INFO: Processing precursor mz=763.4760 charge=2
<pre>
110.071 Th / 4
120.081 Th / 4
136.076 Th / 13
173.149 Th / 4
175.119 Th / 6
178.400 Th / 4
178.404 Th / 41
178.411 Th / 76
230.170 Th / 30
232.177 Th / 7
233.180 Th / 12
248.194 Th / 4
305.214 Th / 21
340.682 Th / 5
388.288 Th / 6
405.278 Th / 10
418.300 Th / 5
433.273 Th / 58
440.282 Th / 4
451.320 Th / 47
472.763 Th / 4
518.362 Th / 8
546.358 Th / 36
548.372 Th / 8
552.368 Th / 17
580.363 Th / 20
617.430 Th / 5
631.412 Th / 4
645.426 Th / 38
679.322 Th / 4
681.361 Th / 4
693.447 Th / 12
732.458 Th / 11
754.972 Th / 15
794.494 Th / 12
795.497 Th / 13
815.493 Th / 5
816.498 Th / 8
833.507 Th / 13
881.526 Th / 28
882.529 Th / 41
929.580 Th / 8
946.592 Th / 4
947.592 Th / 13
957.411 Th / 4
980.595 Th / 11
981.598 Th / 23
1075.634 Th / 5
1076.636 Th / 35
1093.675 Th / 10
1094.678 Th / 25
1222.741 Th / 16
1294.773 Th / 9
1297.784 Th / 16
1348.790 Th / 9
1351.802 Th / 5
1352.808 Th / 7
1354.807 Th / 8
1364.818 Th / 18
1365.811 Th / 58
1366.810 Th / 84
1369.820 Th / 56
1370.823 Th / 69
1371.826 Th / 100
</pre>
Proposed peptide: [TMTpro]-QLVSTLEK[TMTpro]
Confidence in the match: near certain
Lower-ranked matches: nothing close
Explained intensity: 28%; Backbone bonds with an ion: 7 of 7; Taxon: Homo sapiens; Neutral mass: 1524.937 Da; Order not shown by the fragments: none
Annotated peaks:
| m/z | ion |
|---|---|
| 305.214 | intact tag |
| 405.278 | a1 |
| 433.273 | b1 |
| 451.320 | y1 |
| 518.362 | a2 |
| 546.358 | b2 |
| 580.363 | y2 |
| 617.430 | a3 |
| 645.426 | b3 |
| 693.447 | y3 |
| 732.458 | b4 |
| 794.494 | y4 |
| 815.493 | b5-H2O |
| 833.507 | b5 |
| 881.526 | y5 |
| 946.592 | b6 |
| 980.595 | y6 |
| 1075.634 | b7 |
| 1093.675 | y7 |

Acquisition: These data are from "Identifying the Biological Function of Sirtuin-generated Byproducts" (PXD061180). The sample was prepared from Homo sapiens. Experimental condition: strain: HCT116; material: cell lysate; extract: soluble fraction after 48-58 °C heat gradient; multiplexed treatments: water control, O-acetyl-ADP-ribose, ADP-ribose, nicotinamide, NAD, AMP (1 mM each). Digested with trypsin. Setup: Orbitrap Fusion Lumos, HCD.